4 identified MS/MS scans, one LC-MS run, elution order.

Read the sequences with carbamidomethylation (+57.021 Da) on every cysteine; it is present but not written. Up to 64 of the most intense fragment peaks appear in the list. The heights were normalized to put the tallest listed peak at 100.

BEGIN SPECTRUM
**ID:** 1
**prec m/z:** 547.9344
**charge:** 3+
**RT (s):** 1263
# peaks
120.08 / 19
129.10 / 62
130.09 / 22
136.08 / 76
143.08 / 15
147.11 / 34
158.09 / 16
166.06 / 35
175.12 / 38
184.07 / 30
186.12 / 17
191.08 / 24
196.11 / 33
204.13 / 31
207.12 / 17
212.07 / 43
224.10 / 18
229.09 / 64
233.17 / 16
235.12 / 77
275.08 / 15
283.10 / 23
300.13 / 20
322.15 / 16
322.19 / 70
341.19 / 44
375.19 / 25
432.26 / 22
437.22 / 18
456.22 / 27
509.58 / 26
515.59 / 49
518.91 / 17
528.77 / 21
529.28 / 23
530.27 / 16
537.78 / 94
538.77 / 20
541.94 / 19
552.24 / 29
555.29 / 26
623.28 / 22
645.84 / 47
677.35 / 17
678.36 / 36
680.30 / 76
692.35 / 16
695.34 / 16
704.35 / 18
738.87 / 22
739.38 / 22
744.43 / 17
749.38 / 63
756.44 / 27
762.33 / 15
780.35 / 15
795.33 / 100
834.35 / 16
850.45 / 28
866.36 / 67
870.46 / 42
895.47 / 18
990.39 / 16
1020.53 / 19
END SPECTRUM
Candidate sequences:
- PHCNIGTIGHVDHGK - near certain
Elemental formula: C69H108N24O21S | Calculated mass: 1640.7842 Da | Intensity explained: 27% | Bond coverage: 11 of 14
Matched peaks: 129.10 [y1-H2O] | 130.09 [y1-NH3] | 147.11 [y1] | 186.12 [y2-H2O] | 204.13 [y2] | 207.12 [a2] | 235.12 [b2] | 341.19 [y3] | 375.19 [y7^2] | 456.22 [y4] | 515.59 [y14^3] | 541.94 [parent-H2O^3] | 555.29 [y5] | 692.35 [y6] | 695.34 [y13-H2O^2] | 704.35 [y13^2] | 762.33 [b7-H2O] | 780.35 [b7] | 1020.53 [y10]

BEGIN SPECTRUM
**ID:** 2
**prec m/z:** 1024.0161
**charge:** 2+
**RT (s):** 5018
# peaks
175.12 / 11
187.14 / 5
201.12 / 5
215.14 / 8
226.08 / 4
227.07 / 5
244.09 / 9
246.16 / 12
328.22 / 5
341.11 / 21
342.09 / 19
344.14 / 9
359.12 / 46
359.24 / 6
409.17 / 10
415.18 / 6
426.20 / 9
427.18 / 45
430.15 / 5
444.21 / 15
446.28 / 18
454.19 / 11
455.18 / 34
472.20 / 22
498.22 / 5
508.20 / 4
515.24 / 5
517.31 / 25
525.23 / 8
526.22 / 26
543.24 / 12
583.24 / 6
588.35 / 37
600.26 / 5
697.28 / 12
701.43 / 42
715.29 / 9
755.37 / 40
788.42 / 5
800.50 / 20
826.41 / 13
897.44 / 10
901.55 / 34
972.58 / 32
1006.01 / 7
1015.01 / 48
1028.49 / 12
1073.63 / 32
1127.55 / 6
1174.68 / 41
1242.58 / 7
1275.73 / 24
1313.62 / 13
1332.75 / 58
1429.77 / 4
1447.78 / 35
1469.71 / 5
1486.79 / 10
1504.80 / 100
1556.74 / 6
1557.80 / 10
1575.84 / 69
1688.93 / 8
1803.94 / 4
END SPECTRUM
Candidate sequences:
- QN[Deamidated]DLAGDGTTTATVLAASIAR - very likely
Elemental formula: C84H143N25O34 | Calculated mass: 2046.0229 Da | Intensity explained: 80% | Bond coverage: 18 of 20
Matched peaks: 175.12 [y1] | 201.12 [TV internal] | 226.08 [b2-H2O] | 227.07 [b2-NH3] | 244.09 [b2] | 246.16 [y2] | 341.11 [b3-H2O] | 342.09 [b3-NH3] | 344.14 [N[Deamidated]DL internal] | 359.12 [b3] | 359.24 [y3] | 415.18 [N[Deamidated]DLA internal] | 444.21 [a4] | 454.19 [b4-H2O] | 455.18 [b4-NH3] | 472.20 [b4] | 515.24 [a5] | 517.31 [y5] | 525.23 [b5-H2O] | 526.22 [b5-NH3] | 543.24 [b5] | 583.24 [b6-NH3] | 588.35 [y6] | 600.26 [b6] | 697.28 [b7-H2O] | 701.43 [y7] | 715.29 [b7] | 788.42 [y17^2] | 800.50 [y8] | 901.55 [y9] | 972.58 [y10] | 1015.01 [parent-H2O^2] | 1073.63 [y11] | 1174.68 [y12] | 1275.73 [y13] | 1332.75 [y14] | 1429.77 [y15-H2O] | 1447.78 [y15] | 1486.79 [y16-H2O] | 1504.80 [y16] | 1575.84 [y17] | 1688.93 [y18] | 1803.94 [y19]

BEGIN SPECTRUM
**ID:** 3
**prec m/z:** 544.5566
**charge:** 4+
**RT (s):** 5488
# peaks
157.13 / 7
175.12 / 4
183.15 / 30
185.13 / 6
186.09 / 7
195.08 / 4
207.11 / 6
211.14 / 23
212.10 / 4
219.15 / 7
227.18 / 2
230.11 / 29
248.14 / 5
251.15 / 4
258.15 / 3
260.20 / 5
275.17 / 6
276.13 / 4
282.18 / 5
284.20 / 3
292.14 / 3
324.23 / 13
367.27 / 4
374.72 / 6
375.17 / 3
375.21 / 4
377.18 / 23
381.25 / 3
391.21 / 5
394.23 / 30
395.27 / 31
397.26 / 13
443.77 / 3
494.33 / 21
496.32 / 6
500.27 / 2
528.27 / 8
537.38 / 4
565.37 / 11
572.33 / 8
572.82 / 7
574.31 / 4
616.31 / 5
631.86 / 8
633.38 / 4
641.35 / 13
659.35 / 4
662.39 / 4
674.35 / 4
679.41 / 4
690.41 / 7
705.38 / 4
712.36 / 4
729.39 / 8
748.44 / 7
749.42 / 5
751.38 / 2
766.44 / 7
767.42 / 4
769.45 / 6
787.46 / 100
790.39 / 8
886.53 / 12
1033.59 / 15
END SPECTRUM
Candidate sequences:
- PIIAVANSFTQFVPGHVHLK - near certain
Elemental formula: C103H159N27O25 | Calculated mass: 2174.2000 Da | Intensity explained: 82% | Bond coverage: 16 of 19
Matched peaks: 157.13 [IA-CO internal] | 183.15 [a2] | 185.13 [IA internal] | 186.09 [AN internal] | 211.14 [b2] | 212.10 [TQ-H2O internal] | 227.18 [II internal] | 230.11 [TQ internal] | 248.14 [QF-CO internal] | 251.15 [HL internal] | 260.20 [y2] | 276.13 [QF internal] | 284.20 [IAV internal] | 292.14 [PGH internal] | 324.23 [b3] | 367.27 [a4] | 377.18 [FTQ internal] | 391.21 [VPGH internal] | 394.23 [y7^2] | 395.27 [b4] | 397.26 [y3] | 443.77 [y8^2] | 494.33 [b5] | 496.32 [y4] | 528.27 [PGHVH internal] | 537.38 [a6] | 565.37 [b6] | 572.82 [y10-NH3^2] | 631.86 [y11^2] | 633.38 [y5] | 641.35 [PGHVHL internal] | 662.39 [b7-NH3] | 679.41 [b7] | 690.41 [y6] | 705.38 [y12^2] | 748.44 [b8-H2O] | 749.42 [b8-NH3] | 766.44 [b8] | 787.46 [y7] | 886.53 [y8] | 1033.59 [y9]

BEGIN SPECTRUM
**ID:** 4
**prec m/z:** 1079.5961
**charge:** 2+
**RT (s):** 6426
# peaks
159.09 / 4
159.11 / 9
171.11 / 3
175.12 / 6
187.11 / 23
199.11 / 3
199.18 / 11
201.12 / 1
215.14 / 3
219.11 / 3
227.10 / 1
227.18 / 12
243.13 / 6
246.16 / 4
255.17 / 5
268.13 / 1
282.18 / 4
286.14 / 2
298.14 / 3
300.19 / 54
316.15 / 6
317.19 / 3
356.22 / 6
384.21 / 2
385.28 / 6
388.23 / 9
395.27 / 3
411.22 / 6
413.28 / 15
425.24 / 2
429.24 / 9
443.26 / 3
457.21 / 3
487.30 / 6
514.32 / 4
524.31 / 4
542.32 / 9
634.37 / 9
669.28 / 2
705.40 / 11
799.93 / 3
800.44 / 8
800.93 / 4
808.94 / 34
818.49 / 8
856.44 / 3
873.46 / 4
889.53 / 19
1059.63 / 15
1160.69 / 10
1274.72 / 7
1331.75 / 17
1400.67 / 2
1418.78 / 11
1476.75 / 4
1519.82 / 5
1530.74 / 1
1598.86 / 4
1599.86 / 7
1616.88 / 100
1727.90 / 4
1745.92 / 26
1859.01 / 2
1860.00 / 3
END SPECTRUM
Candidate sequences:
- SVLIEPTSGNTGIALAFVAAAR - near certain
Elemental formula: C96H160N26O30 | Calculated mass: 2157.1794 Da | Intensity explained: 89% | Bond coverage: 19 of 21 | Cleavage: one end was not made by the enzyme
Matched peaks: 159.11 [a2] | 171.11 [GI internal] | 175.12 [y1] | 187.11 [b2] | 199.11 [PT internal] | 199.18 [LI-CO internal] | 215.14 [IE-CO internal] | 219.11 [AF internal] | 227.10 [EP internal] | 227.18 [LI internal] | 243.13 [IE internal] | 246.16 [y2] | 268.13 [PTS-H2O internal] | 282.18 [b3-H2O] | 286.14 [PTS internal] | 300.19 [b3] | 317.19 [y3] | 356.22 [LIE internal] | 385.28 [a4] | 388.23 [y4] | 395.27 [b4-H2O] | 413.28 [b4] | 457.21 [PTSGN internal] | 487.30 [y5] | 514.32 [a5] | 524.31 [b5-H2O] | 542.32 [b5] | 634.37 [y6] | 705.40 [y7] | 799.93 [y17-H2O^2] | 808.94 [y17^2] | 818.49 [y8] | 873.46 [y18^2] | 889.53 [y9] | 1059.63 [y11] | 1160.69 [y12] | 1274.72 [y13] | 1331.75 [y14] | 1418.78 [y15] | 1519.82 [y16] | 1598.86 [y17-H2O] | 1599.86 [y17-NH3] | 1616.88 [y17] | 1727.90 [y18-H2O] | 1745.92 [y18] | 1859.01 [y19] | 1860.00 [y19 M+1]

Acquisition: organism=Methylocystis hydrogenophila. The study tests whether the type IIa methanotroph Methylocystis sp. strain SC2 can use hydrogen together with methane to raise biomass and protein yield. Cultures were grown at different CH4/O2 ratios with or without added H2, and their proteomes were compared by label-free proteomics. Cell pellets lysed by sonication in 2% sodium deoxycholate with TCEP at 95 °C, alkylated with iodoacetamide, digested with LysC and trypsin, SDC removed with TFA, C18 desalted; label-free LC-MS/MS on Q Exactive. Experimental condition: strain: SC2; material: cells. The peptides result from digestion with trypsin. Instrument of acquisition: Q Exactive.